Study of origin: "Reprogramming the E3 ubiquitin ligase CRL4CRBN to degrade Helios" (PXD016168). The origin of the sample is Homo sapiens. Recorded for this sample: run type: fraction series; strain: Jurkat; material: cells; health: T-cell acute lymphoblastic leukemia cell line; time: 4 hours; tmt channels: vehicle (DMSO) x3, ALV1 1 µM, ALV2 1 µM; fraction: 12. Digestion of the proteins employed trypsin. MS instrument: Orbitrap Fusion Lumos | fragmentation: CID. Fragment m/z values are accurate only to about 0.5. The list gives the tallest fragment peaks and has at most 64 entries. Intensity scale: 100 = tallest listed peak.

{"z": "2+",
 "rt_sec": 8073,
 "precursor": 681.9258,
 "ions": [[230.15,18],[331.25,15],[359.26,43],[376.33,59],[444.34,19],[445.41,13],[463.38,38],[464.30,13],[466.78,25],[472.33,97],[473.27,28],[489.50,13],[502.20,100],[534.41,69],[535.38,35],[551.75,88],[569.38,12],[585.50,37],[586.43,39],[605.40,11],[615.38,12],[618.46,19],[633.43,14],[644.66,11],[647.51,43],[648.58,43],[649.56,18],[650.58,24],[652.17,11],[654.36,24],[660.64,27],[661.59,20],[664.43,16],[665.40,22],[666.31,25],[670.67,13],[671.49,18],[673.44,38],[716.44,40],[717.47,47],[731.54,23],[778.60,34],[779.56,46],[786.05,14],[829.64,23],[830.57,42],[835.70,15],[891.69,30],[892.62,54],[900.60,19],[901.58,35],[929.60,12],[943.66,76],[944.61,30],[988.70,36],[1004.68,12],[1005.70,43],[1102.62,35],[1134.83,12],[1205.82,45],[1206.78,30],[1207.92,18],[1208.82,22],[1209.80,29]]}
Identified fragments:
472.33,b2
534.41,y3
376.33,y1
359.26,b1
647.51,y4
716.44,b4
463.38,y2
585.50,b3
778.60,y5
891.69,y6
473.27,b2 M+1
829.64,b5
900.60,b6
444.34,a2
331.25,a1
464.30,y2 M+1
1004.68,y7
Peptide call: [TMT6plex]-EILMIASK[TMT6plex] (confidence 99%)
Modifications: a TMT 6/10/11-plex tag on the N-terminus and a TMT 6/10/11-plex tag on K8; Elemental formula: C56[13C]8H113N11[15N]2O16S; Precursor error: +0.9 ppm; Bond coverage: 7 of 7; Protein: Protein SPT2 homolog (SPTY2D1, Q68D10); Protein positions: 5-12; Residues the ladder does not order: none